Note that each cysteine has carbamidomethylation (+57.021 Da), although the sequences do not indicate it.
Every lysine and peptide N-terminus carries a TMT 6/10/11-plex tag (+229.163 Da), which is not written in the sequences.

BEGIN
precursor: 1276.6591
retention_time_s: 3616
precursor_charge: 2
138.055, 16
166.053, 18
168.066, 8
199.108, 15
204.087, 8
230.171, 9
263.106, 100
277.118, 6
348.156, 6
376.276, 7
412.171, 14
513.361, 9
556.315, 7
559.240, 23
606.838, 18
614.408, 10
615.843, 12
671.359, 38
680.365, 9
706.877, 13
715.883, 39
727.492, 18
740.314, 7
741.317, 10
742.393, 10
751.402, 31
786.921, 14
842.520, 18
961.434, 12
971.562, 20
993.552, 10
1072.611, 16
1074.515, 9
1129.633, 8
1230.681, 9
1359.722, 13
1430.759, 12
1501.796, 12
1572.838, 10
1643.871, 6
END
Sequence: AVLTIDETGTEAAAATVFEAVPM[+15.9949]
Match confidence: fairly high, 95%
Alternative assignments: AVLTIDETGTEAAAATVFEAVP[+15.9949]M [very low, 5%]
Positional isomers that this scan does not fully resolve.
Modifications: oxidation on M23; Error: +4.2 ppm; From protein: Alpha-1-antitrypsin 1-2 (Serpina1b, P22599); Protein positions: 355-377; Species: Mus musculus; Precursor neutral mass: 2551.304 Da; Termini: one end was not made by the enzyme; Order not shown by the fragments: A1-L3, T16-V21
Annotation (first sequence): {"166.053": "y1", "263.106": "y2", "513.361": "b3", "614.408": "b4", "727.492": "b5", "842.520": "b6", "971.562": "b7", "1072.611": "b8", "1129.633": "b9", "1230.681": "b10", "1359.722": "b11", "1430.759": "b12", "1501.796": "b13", "1572.838": "b14", "1643.871": "b15", "199.108": "y2-CH4SO", "277.118": "internal-FE", "348.156": "internal-FEA", "230.171": "intact tag"}

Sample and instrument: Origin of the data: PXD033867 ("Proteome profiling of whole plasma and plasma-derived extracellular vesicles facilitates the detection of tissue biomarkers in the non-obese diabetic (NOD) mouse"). Taxon: Mus musculus. Plasma depleted of albumin, transferrin and IgG, TMT 10-plex labelled, peptides fractionated by HiRIEF (IPG 3-10), then LC-MS/MS on Q Exactive HF. Sample conditions: strain: NOD; fraction: HiRIEF fraction 01. Digested with trypsin. Acquisition details: instrument Q Exactive HF, fragmentation HCD.